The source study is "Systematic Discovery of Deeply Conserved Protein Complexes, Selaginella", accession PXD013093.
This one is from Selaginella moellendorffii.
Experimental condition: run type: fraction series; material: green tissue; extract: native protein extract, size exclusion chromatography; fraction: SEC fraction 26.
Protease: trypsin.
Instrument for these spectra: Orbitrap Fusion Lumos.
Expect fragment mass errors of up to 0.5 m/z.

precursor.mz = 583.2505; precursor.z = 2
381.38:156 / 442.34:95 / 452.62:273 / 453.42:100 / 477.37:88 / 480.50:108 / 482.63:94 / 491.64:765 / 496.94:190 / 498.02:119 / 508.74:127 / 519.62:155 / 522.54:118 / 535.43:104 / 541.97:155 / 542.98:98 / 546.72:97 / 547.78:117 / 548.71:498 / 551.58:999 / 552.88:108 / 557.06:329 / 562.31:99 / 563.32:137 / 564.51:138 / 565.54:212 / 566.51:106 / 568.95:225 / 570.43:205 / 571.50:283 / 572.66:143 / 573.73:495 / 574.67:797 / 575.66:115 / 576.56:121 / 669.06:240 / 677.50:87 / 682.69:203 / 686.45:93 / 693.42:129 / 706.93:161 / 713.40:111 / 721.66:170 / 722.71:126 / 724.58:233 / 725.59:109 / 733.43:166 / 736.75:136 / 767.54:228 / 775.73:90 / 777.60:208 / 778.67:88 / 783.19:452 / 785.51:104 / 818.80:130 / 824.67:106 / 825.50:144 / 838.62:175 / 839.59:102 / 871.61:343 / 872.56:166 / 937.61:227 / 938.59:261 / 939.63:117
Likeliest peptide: M(+15.99)FM(+15.99)EDVSFK (99%)
PTMs: oxidation on M1 and oxidation on M3 | Chemical formula: C51H76N10O17S2 | Theoretical neutral mass: 1164.4831 Da | Error: +2.8 ppm | Cleavages seen: 5 of 8 | Neutral mass: 1164.486 Da | Residues the ladder does not order: M1-F2, S7-K9
Identified fragments: 381.38 (y_3) | 442.34 (b_3) | 480.50 (y_4) | 571.50 (b_4) | 572.66 (b_4 M+1) | 574.67 (prec-H2O^2) | 686.45 (b_5) | 724.58 (y_6) | 725.59 (y_6 M+1) | 767.54 (b_6-H2O) | 785.51 (b_6) | 871.61 (y_7)